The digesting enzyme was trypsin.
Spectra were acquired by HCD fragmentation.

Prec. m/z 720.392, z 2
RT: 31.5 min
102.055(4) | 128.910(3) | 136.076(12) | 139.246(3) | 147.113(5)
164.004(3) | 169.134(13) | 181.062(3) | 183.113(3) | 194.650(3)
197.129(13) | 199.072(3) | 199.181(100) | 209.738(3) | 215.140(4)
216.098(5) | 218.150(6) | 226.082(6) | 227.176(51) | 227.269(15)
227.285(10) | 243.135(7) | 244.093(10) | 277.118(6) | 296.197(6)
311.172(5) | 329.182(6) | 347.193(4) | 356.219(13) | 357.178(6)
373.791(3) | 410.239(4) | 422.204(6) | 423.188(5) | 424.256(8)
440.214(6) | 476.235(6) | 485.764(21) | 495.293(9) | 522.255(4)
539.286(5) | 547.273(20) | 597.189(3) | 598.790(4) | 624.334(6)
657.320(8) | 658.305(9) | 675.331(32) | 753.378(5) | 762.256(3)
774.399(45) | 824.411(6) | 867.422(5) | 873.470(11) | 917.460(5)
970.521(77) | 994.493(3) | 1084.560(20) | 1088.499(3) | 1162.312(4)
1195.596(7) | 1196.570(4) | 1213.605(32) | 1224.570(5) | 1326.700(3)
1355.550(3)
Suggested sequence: IIENPVVQAEEAK
Estimated confidence: 0.50
Close rivals: ILENPVVQAEEAK - 0.50
Mass alone cannot separate the I and L versions.
Observed mass: 1438.769 Da
Assignments, taking the likeliest candidate:
  102.06 Imm-E
  147.11 y1
  169.13 int(PV-CO)
  197.13 int(PV)
  199.18 a2
  215.14 int(IE-CO)
  216.10 int(EN-CO)
  218.15 y2
  226.08 int(EN-H2O)
  227.18 b2
  243.14 int(IE)
  244.09 int(EN)
  296.20 int(PVV)
  311.17 int(NPV)
  329.18 y3-H2O
  347.19 y3
  356.22 b3
  357.18 int(IEN)
  410.24 int(NPVV)
  424.26 int(PVVQ)
  440.21 int(ENPV)
  476.24 y4
  485.76 y9(2+)
  495.29 int(PVVQA)
  547.27 y5
  598.79 y11-NH3(2+)
  624.33 int(PVVQAE)
  657.32 y6-H2O
  658.31 y6-NH3
  675.33 y6
  774.40 y7
  873.47 y8
  970.52 y9
  1084.56 y10
  1195.60 y11-H2O
  1196.57 y11-NH3
  1213.61 y11
  1326.70 y12